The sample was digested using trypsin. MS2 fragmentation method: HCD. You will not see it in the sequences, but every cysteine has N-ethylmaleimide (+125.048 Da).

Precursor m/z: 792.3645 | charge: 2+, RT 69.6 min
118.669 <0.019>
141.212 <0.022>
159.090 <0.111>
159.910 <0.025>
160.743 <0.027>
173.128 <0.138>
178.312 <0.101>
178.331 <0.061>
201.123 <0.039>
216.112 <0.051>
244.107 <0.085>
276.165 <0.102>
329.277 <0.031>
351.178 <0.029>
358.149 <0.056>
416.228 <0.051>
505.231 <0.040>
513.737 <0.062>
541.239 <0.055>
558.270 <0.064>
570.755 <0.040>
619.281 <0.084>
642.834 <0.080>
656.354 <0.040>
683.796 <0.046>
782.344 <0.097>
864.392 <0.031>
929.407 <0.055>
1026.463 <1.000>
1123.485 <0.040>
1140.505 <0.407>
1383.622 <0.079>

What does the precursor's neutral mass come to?
Evaluating 2 × (m/z − 1.00728) gives 1582.714 Da.

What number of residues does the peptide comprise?
13 residues.

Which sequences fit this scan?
{"SIGWNPFYNNDTR": "99%"}

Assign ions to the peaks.
imm. W	159.09
a2	173.13
b2	201.12
internal-GW-CO	216.11
internal-GW	244.11
y2	276.17
internal-GWN	358.15
y4	505.23
y8^2+	513.74
b5-NH3	541.24
b5	558.27
y9^2+	570.76
y5	619.28
y11-NH3^2+	683.80
y6	782.34
y7	929.41
y8	1026.46
y9-NH3	1123.49
y9	1140.51
y11	1383.62

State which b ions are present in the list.
b2 and b5.

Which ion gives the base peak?
The peak at m/z 1026.463 is assigned to y8, which represents the last 8 residues (PFYNNDTR), charge 1+.

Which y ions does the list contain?
y2, y4, y5, y6, y7, y8, y9 and y11.